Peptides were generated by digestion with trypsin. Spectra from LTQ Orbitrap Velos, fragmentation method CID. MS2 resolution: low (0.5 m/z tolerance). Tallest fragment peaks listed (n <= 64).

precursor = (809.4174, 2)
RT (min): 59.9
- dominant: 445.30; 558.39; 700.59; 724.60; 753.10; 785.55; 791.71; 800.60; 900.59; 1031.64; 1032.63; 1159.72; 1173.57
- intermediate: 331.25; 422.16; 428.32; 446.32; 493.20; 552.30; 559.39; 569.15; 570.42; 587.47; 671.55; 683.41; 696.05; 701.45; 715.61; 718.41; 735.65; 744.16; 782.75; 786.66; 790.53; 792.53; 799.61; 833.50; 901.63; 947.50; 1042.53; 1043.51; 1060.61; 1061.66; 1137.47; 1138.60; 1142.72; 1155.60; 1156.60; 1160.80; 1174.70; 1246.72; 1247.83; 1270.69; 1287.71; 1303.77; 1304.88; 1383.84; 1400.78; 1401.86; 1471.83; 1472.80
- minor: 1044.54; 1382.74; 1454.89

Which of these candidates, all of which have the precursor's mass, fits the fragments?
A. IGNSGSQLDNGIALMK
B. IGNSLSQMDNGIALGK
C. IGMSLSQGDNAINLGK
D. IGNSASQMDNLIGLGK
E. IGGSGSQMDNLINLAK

Candidate E. b and y ions matched: 6 for A, 7 for B, 5 for C, 4 for D and 22 for E.

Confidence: very high, 99%
Interpreted peaks: y9 at 1031.64, y8 at 900.59, y4 at 445.30, y14²⁺ at 724.60, prec-H2O²⁺ at 800.60, y15²⁺ at 753.10, y5 at 558.39, y9 M+1 at 1032.63, y10 at 1159.72, y7 at 785.55, b12 at 1173.57, y12 at 1303.77, b11 at 1060.61, y11 at 1246.72, y7 M+1 at 786.66, y8 M+1 at 901.63, b12-NH3 at 1156.60, y10 M+1 at 1160.80, b14 at 1400.78, y6 at 671.55, y12 M+1 at 1304.88, b9 at 833.50, b12 M+1 at 1174.70, b14 M+1 at 1401.86, y11 M+1 at 1247.83, b13 at 1287.71, b12-H2O at 1155.60, b11-NH3 at 1043.51, b11-H2O at 1042.53, y4 M+1 at 446.32, b15 at 1471.83, y13²⁺ at 696.05, b7 at 587.47, y3 at 331.25, b8 at 718.41, y4-NH3 at 428.32, b15 M+1 at 1472.80, b10 at 947.50, b11 M+1 at 1061.66, b13-NH3 at 1270.69, b7-NH3 at 570.42, b11-NH3 M+1 at 1044.54, b14-H2O at 1382.74